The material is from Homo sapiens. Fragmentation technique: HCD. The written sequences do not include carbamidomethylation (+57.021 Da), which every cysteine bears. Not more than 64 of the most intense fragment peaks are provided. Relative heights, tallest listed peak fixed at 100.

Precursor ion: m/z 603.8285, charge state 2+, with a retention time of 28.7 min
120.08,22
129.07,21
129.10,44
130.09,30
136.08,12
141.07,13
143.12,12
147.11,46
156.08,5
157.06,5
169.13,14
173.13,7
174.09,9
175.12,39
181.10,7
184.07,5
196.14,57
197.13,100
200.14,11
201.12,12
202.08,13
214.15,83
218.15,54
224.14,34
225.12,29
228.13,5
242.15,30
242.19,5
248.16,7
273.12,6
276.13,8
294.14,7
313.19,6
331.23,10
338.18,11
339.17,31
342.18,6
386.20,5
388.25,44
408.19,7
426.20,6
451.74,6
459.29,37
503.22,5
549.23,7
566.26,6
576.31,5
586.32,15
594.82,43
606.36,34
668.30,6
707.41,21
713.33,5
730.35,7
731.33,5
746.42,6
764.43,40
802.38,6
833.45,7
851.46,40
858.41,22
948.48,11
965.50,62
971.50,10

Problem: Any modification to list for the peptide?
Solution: No, none.

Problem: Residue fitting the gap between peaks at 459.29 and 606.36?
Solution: The interval measures 147.07 and matches phenylalanine (F), residue mass 147.07.

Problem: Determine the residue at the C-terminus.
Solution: Residue: lysine (K).

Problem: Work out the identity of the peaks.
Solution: {"147.11": "y1", "218.15": "y2", "331.23": "y3", "388.25": "y4", "459.29": "y5", "606.36": "y6", "707.41": "y7", "764.43": "y8", "851.46": "y9", "965.50": "y10", "242.15": "b2", "129.10": "y1-H2O", "130.09": "y1-NH3", "200.14": "y2-H2O", "201.12": "y2-NH3", "746.42": "y8-H2O", "833.45": "y9-H2O", "948.48": "y10-NH3", "224.14": "b2-H2O", "225.12": "b2-NH3", "338.18": "b3-H2O", "339.17": "b3-NH3", "426.20": "b4-NH3", "730.35": "b7-H2O", "731.33": "b7-NH3", "802.38": "b8-NH3", "858.41": "b9-H2O", "214.15": "a2", "594.82": "precursor-H2O^2", "129.07": "int(AG)", "174.09": "int(NS-CO)", "184.07": "int(NS-H2O)", "202.08": "int(NS)", "228.13": "int(LN)", "276.13": "int(FAG)", "313.19": "int(AGLA)", "120.08": "Imm-F"}

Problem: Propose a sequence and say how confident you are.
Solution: QLNSGTFAGLAK
ID confidence: 0.99

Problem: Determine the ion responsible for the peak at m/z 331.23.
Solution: m/z 331.23 = y3; the last 3 residues (LAK), charge 1+.

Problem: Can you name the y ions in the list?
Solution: y1, y2, y3, y4, y5, y6, y7, y8, y9 and y10.

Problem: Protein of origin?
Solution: Protein ELFN1 (ELFN1, P0C7U0), residues 170 to 181.